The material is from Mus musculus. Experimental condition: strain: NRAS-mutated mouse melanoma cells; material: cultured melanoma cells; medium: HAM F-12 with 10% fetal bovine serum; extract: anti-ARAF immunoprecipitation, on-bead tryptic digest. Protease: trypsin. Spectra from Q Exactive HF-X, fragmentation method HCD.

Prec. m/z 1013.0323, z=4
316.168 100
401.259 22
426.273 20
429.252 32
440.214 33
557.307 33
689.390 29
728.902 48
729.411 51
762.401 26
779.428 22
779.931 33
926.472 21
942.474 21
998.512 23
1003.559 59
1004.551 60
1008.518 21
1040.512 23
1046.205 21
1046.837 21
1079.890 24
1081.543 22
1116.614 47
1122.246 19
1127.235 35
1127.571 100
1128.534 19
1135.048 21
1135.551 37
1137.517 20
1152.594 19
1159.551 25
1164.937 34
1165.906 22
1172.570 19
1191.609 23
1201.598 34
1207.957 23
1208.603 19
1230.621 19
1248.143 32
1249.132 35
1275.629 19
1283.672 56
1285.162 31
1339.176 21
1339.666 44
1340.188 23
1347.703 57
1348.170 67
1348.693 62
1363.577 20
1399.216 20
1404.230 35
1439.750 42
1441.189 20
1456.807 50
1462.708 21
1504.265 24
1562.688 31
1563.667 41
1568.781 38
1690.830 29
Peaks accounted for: 316.17 b3; 429.25 b4; 557.31 b5; 762.40 y13²⁺; 942.47 b26³⁺; 1008.52 precursor-H2O⁴⁺; 1046.21 y27³⁺; 1127.24 y30³⁺; 1127.57 y30³⁺ iso1; 1135.05 y19²⁺; 1135.55 y19²⁺ iso1; 1164.94 y31³⁺; 1191.61 y20²⁺; 1248.14 y21²⁺; 1283.67 y22²⁺; 1339.18 y23-NH3²⁺; 1340.19 b25-NH3²⁺; 1347.70 y23²⁺; 1348.69 b25²⁺; 1404.23 y24²⁺; 1439.75 y25²⁺; 1504.27 y26²⁺; 1568.78 y27²⁺
Proposed sequence: MALIQLGSVEEAIQALIELHNHDLGENHHLRVSFSK
Confidence: 90%
Mods: none; Monoisotopic mass: 4048.0953 Da; Error: +1.2 ppm; Intensity explained: 42%; Bonds covered: 16 of 35; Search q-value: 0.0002; Protein: Polypyrimidine tract-binding protein 3 (Ptbp3, Q8BHD7); Protein's organism: Mus musculus; Precursor neutral mass: 4048.100 Da; Order not shown by the fragments: M1-L3, G7-V9, E18-D23, L24-G25, N27-K36